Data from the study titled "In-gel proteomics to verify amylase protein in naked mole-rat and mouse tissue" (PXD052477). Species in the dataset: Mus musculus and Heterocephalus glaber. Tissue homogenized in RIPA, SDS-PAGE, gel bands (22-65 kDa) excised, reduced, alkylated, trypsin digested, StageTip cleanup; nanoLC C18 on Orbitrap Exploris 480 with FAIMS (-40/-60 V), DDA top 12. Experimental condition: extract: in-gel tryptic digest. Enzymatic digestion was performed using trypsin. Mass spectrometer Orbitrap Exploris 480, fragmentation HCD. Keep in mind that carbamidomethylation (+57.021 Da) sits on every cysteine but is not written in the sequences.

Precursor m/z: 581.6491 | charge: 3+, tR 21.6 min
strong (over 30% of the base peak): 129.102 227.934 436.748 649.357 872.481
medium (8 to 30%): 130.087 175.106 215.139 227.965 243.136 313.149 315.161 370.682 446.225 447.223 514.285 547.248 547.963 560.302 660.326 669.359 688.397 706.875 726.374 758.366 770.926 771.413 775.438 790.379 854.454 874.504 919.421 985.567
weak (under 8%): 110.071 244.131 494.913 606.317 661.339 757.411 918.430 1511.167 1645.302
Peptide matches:
- TTKDPSQLPSKLGNEK (almost certain)
Modified residues: none
Elemental formula: C74H127N21O27
Intensity explained: 63%
Bond coverage: 10 of 15
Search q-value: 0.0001
Organism: Heterocephalus glaber
Measured neutral mass: 1741.925 Da
Order not fixed by the main ion series: P5-Q7, G13-K16
Assignments:
* 129.102 = y1-H2O+
* 130.087 = y1-NH3+
* 175.106 = a2+
* 244.131 = int. KD
* 313.149 = int. PSQ
* 370.682 = b7-H2O++
* 436.748 = y8++
* 446.225 = b4+
* 447.223 = y4+
* 514.285 = y14+++
* 547.963 = y15+++
* 560.302 = y5+
* 649.357 = y12++
* 688.397 = y6+
* 706.875 = y13++
* 757.411 = y7-H2O+
* 758.366 = b7+
* 770.926 = y14++
* 775.438 = y7+
* 872.481 = y8+
* 985.567 = y9+